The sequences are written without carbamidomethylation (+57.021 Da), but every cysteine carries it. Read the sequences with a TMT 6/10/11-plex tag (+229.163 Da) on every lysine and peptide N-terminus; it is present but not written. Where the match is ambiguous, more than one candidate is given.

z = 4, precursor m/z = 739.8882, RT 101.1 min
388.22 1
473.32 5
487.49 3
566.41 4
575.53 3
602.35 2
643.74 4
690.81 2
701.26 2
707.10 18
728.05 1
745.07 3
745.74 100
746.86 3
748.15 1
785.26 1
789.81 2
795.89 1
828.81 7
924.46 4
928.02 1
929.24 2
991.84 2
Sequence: RTPSLALT[Phospho]PPQAEQEVDVLDVNVR - weak or RT[Phospho]PSLALTPPQAEQEVDVLDVNVR - very weak or RTPS[Phospho]LALTPPQAEQEVDVLDVNVR - very weak
Organism: Homo sapiens
Assigned peaks under the best match:
388.22 1 n/a
473.32 5 n/a
487.49 3 n/a
566.41 4 b3-H2O+
575.53 3 n/a
602.35 2 y5+
643.74 4 n/a
690.81 2 n/a
701.26 2 n/a
707.10 18 n/a
728.05 1 n/a
745.07 3 n/a
745.74 100 n/a
746.86 3 n/a
748.15 1 n/a
785.26 1 n/a
789.81 2 n/a
795.89 1 n/a
828.81 7 n/a
924.46 4 n/a
928.02 1 n/a
929.24 2 n/a
991.84 2 n/a

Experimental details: This sample is of Homo sapiens origin. The sample: strain: HEK293T; material: cells; extract: phosphopeptide enrichment (Fe-NTA); fraction: 5. Peptides were produced with trypsin as the protease. Spectra were recorded on Orbitrap Fusion Lumos using CID fragmentation. Expect fragment mass errors of up to 0.5 m/z.